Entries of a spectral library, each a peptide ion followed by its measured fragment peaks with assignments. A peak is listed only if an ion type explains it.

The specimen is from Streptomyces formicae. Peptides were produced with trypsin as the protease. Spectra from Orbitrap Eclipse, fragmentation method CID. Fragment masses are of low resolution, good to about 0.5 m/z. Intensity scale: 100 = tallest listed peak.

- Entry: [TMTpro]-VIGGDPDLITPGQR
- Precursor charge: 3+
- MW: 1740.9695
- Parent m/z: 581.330
        MZ  intensity        Ion
================================
     393.2          5       y7++
     404.3          9         b1
     457.3         69         y4
     458.3         11     y4 13C
     479.7         18       b7++
     489.8          8   y9-H2O++
     498.8         38       y9++
     517.3          5         b2
     536.3         79       b8++
     558.3        100         y5
     559.3         18     y5 13C
     592.8         28       b9++
     634.3          7  b10-H2O++
     643.4         75      b10++
     671.4         49         y6
     672.4         16     y6 13C
     746.4         46         b5
     747.4         12     b5 13C
     958.5         37         b7
     959.5         13     b7 13C
    1071.6         16         b8
    1072.6          8     b8 13C
Est. probability: 0.99

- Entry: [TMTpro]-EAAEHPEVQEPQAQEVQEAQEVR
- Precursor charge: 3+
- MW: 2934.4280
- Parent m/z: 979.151
        MZ  intensity        Ion
================================
     534.8         26       b7++
     584.3         22 y5-H2O or b8++
     648.8         25       b9++
     705.4         29         b4
     712.9         67      b10++
     756.4         14      y13++
     814.5         16         a5
     842.5         82         b5
     843.5         29     b5 13C
     859.5         21         y7
     958.5         16         y8
    1039.5         26      b16++
    1048.0         44      y18++
    1087.6         19         y9
    1088.6         14     y9 13C
    1168.0         17      b18++
    1215.6         18        y10
    1216.7         15    y10 13C
    1286.7         15        y11
    1332.1         14      b21++
    1424.7         29        b10
    1425.7         26    b10 13C
    1511.8         88        y13
    1512.8        100    y13 13C
Est. probability: 0.99

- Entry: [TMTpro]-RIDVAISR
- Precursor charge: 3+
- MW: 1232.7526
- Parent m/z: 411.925
        MZ  intensity        Ion
================================
     175.0          3         y1
     345.1        100       b3++
     375.2          6         y3
     394.7          5       b4++
     406.0         18   p-H2O+++
     430.3          5       b5++
     446.3         15         y4
     486.8          9       b6++
     530.3         14       b7++
     545.3         48         y5
     546.3         10     y5 13C
     672.4          6     b3-NH3
Est. probability: 0.99